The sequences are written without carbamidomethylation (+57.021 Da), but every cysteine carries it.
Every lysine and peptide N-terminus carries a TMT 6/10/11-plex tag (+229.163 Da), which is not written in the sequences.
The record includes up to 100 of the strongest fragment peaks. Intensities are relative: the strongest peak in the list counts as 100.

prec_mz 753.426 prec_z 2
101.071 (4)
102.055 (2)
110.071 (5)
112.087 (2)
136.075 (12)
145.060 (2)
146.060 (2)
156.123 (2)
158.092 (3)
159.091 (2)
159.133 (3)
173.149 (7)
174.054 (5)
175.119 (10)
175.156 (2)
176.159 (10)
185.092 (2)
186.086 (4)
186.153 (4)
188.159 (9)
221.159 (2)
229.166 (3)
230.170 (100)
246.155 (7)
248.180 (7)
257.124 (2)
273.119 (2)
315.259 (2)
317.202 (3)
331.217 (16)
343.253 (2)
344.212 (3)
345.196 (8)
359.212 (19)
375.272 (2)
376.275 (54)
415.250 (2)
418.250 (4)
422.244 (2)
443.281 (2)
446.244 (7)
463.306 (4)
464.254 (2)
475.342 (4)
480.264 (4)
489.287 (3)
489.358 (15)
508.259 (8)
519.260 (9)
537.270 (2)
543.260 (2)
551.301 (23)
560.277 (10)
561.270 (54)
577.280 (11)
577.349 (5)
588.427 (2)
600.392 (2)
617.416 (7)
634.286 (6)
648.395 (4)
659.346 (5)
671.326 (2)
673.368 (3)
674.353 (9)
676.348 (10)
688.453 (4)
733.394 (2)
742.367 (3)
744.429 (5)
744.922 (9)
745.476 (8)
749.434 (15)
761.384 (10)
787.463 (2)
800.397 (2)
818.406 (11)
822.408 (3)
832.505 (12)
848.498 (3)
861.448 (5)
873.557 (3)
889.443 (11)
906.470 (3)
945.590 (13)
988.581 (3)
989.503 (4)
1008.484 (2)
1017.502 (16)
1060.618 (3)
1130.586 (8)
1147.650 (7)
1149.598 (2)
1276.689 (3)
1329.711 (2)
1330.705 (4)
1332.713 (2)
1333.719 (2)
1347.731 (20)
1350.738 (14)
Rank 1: ESDLSGAQIK, probability 99%
Cleavages seen: 9 of 9
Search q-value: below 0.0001
Protein match: Lamin-B1 (Lmnb1, P14733)
Protein's organism: Mus musculus
Neutral mass: 1504.837 Da
Order taken from the database: none
Labelled peaks:
- Imm-Q, 101.071
- Imm-E, 102.055
- int. SG, 145.060
- tag ion, 230.170
- int. GAQ, 257.124
- a1, 331.217
- b1, 359.212
- y1, 376.275
- a2, 418.250
- b2, 446.244
- y2, 489.358
- b3-H2O, 543.260
- b3, 561.270
- y3-NH3, 600.392
- y3, 617.416
- b4, 674.353
- y4, 688.453
- a5, 733.394
- p-H2O++, 744.429
- p-NH3++, 744.922
- y5, 745.476
- b5, 761.384
- b6-H2O, 800.397
- b6, 818.406
- y6, 832.505
- a7, 861.448
- b7, 889.443
- y7, 945.590
- a8, 989.503
- b8, 1017.502
- y8, 1060.618
- b9, 1130.586
- y9, 1147.650

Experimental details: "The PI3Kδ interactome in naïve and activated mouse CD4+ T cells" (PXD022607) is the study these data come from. Species of origin: Mus musculus. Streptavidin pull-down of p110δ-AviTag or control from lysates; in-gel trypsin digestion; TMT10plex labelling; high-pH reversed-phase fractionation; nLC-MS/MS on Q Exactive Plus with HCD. The sample: material: CD4+ T cell blasts; extract: streptavidin affinity purification; mixed: p110δ-AviTag vs control pull-down, unstimulated vs TCR-stimulated. Peptides were produced with trypsin as the protease. MS2 spectra: HCD, acquired on Q Exactive Plus.